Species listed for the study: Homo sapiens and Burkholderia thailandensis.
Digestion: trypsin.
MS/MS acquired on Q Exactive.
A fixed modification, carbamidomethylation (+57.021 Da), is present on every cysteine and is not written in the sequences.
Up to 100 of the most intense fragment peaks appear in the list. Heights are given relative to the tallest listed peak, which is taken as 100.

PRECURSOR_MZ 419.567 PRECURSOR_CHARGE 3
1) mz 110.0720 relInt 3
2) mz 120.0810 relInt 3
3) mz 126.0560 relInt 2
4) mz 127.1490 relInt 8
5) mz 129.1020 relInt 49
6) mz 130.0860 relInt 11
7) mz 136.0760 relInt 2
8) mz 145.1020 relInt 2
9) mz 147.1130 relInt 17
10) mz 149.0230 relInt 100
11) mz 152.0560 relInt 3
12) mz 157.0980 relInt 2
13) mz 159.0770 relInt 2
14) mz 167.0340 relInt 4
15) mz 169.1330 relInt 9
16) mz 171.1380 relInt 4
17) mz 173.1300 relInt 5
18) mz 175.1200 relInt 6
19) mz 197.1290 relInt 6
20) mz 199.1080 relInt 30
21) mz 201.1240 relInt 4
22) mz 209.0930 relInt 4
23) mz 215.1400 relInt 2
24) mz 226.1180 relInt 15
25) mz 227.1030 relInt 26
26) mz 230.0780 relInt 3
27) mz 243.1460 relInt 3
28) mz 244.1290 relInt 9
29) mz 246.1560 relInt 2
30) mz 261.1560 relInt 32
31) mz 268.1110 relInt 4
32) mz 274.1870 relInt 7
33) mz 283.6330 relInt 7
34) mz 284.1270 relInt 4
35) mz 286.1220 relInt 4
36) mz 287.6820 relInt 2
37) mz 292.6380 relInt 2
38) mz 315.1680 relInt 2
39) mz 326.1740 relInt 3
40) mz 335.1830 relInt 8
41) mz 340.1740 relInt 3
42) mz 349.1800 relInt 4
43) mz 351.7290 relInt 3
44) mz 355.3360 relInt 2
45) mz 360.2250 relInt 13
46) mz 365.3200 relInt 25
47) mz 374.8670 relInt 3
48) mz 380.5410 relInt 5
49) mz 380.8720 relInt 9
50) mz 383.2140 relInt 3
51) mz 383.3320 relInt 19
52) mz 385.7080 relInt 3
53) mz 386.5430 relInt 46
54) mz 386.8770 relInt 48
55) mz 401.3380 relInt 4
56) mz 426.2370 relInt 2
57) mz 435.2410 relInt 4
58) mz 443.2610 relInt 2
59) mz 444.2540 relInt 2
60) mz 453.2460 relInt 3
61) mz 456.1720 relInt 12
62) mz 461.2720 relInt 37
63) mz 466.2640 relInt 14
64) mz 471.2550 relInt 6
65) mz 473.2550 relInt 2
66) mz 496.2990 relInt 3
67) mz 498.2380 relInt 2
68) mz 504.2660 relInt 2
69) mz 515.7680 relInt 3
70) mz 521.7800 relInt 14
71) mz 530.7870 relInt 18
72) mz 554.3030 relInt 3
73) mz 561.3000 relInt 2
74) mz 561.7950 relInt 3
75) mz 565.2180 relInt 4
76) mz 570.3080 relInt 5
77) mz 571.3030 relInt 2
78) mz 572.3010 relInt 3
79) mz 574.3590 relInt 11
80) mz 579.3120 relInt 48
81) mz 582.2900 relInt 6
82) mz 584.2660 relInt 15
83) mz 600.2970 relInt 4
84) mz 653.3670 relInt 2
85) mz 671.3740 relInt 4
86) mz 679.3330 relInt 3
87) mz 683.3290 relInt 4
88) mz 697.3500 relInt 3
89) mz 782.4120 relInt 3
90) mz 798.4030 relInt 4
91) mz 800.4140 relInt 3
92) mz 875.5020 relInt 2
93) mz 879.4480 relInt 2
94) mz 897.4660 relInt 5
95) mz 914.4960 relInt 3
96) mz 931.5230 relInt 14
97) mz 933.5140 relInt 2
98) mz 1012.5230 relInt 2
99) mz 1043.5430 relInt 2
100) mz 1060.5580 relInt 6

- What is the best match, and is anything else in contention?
  - VPEGGDKITVNK, firm

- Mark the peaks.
  129.1020 = y(1)-18 | 130.0860 = y(1)-17 | 147.1130 = y(1) | 169.1330 = a(2) | 197.1290 = b(2) | 230.0780 = internal GGD | 243.1460 = y(2)-18 | 244.1290 = y(2)-17 | 261.1560 = y(2) | 284.1270 = internal PEG | 287.6820 = y(5)^2 | 315.1680 = internal TVN | 326.1740 = b(3) | 351.7290 = y(6)^2 | 360.2250 = y(3) | 386.5430 = y(11)^3 | 386.8770 = y(11)^3 iso1 | 443.2610 = y(4)-18 | 456.1720 = internal PEGGD | 461.2720 = y(4) | 466.2640 = y(9)^2 | 521.7800 = y(10)-18^2 | 530.7870 = y(10)^2 | 570.3080 = y(11)-18^2 | 574.3590 = y(5) | 579.3120 = y(11)^2 | 584.2660 = internal PEGGDK | 897.4660 = b(9) | 914.4960 = y(9)-17 | 931.5230 = y(9) | 1043.5430 = y(10)-17 | 1060.5580 = y(10)